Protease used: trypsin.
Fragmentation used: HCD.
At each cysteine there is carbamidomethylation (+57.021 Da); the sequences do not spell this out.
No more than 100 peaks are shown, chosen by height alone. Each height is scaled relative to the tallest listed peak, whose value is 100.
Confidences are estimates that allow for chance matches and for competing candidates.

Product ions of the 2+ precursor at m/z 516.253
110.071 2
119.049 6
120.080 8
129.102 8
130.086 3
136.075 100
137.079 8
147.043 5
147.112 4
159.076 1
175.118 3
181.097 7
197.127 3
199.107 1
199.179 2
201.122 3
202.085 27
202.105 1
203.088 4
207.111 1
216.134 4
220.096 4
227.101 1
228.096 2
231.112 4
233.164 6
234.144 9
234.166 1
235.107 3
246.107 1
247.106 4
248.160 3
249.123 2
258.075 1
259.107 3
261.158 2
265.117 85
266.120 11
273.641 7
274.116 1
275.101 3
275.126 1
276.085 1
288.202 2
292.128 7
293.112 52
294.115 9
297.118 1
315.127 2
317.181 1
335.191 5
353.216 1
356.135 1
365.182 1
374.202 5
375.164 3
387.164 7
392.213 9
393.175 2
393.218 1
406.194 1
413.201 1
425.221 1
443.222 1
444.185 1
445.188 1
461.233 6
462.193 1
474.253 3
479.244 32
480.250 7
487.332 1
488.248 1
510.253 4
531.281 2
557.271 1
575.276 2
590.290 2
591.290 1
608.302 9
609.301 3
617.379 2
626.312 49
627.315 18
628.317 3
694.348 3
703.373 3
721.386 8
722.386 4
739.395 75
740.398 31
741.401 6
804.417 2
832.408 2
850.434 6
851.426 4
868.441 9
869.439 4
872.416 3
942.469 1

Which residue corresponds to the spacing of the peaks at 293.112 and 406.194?
That is a gap of 113.082, so it matches leucine or isoleucine (L/I) (residue mass 113.084).

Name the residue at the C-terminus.
K (lysine).

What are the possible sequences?
YQ(+0.98)IFSGTSK (99%)

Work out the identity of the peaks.
  120.080 imm(F)
  129.102 y1-18
  130.086 y1-17
  136.075 imm(Y)
  137.079 imm(Y) iso1
  147.112 y1
  159.076 internal GT
  207.111 internal FS-28
  216.134 y2-18
  228.096 internal SGT-18
  233.164 internal IF-28
  234.144 y2
  234.166 internal IF-28 iso1
  235.107 internal FS
  246.107 internal SGT
  261.158 internal IF
  265.117 a2
  266.120 a2 iso1
  274.116 internal FSG-18
  275.101 b2-18
  276.085 b2-17
  292.128 internal FSG
  293.112 b2
  294.115 b2 iso1
  317.181 y3-18
  335.191 y3
  374.202 y4-18
  392.213 y4
  393.175 internal FSGT
  393.218 y4 iso1
  406.194 b3
  461.233 y5-18
  479.244 y5
  480.250 y5 iso1
  608.302 y6-18
  609.301 y6-18 iso1
  626.312 y6
  627.315 y6 iso1
  628.317 y6 iso2
  721.386 y7-18
  722.386 y7-18 iso1
  739.395 y7
  740.398 y7 iso1
  741.401 y7 iso2
  850.434 y8-18
  868.441 y8
  869.439 y8 iso1

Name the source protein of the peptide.
N-myc-interactor (NMI, Q13287), residues 246 to 254.